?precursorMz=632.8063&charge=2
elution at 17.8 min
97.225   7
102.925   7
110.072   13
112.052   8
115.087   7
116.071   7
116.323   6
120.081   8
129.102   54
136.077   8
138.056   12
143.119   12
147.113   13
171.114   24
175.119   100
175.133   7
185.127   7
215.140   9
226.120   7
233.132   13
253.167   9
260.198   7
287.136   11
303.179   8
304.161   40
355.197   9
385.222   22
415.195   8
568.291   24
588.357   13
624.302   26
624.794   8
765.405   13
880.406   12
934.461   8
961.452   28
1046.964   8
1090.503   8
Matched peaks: 175.119: y1 | 304.161: y2 | 961.452: b7 | 624.302: p-NH3²⁺ | 385.222: b3 | 110.072: imm. H | 880.406: y6 | 287.136: y2-NH3 | 253.167: b2-NH3 | 120.081: imm. F | 1090.503: b8 | 136.077: imm. Y | 415.195: y3-H2O
Possible peptides:
1. LRDHYFEER (confidence 0.90)
Formula: C56H81N17O17
Precursor mass error: -1.3 ppm
Share of listed intensity explained: 49%
Bond coverage: 3 of 8
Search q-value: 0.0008
Protein match: PrkA AAA domain-containing protein (MXAN_4046, Q1D548)
Residues: 679-687
Taxon: Myxococcus xanthus
Measured neutral mass: 1263.598 Da

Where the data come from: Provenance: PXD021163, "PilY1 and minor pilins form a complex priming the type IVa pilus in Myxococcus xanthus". The sample under study is from Myxococcus xanthus DK 1622. Sample conditions: strain: DK1622 derivative. Protease: trypsin. Instrument for these spectra: Q Exactive.